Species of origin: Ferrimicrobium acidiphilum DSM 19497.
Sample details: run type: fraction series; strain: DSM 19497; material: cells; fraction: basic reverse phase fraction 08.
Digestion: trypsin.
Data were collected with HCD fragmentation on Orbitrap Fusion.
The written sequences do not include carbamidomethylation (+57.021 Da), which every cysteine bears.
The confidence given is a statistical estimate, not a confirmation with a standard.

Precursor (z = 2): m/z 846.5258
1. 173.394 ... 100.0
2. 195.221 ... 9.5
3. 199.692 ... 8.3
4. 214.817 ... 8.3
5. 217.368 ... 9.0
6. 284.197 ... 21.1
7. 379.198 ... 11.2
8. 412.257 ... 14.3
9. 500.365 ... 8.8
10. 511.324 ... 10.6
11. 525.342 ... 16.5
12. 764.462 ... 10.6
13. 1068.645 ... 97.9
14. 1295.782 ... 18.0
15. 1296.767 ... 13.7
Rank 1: LVALGAVPLGAVLGGVSAK - toss-up, 60%; alternatively another sequence or form - toss-up, 40%
Annotation:
  284.197 b3
  525.342 b6
  1068.645 y12
  1295.782 y15